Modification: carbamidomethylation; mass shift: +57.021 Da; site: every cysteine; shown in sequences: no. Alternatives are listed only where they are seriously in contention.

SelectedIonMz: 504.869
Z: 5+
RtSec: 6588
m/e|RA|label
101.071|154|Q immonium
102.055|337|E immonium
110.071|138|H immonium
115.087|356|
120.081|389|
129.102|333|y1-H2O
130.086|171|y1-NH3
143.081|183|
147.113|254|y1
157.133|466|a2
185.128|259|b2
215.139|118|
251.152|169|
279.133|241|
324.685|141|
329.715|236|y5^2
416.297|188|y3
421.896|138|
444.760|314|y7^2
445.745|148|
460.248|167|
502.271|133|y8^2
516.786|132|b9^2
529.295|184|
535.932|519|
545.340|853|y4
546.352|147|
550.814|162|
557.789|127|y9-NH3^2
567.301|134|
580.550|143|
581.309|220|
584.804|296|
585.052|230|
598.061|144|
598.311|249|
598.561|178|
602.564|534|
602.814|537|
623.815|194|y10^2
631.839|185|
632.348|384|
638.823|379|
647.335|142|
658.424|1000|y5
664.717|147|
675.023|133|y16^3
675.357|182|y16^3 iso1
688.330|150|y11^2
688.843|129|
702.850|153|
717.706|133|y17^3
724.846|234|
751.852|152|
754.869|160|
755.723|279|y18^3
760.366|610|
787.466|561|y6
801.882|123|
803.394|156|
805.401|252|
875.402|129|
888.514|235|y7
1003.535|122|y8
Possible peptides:
#1 IAANQLRHQLEDQDTEIERLK 0.99
Explained intensity: 44%; Bond coverage: 14 of 20; Taxon: Homo sapiens; Order not shown by the fragments: I1-A2, L6-Q9, D12-Q13, R19-L20

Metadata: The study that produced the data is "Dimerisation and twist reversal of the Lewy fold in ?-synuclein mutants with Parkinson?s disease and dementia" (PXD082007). The biological source of the sample is Homo sapiens. Conditions of this sample: material: brain; extract: sarkosyl-insoluble fraction; clinical group: Parkinson's disease; method: label-free LC-MS/MS, Q Exactive Plus. Peptides were produced with trypsin as the protease. The fragmentation method was HCD.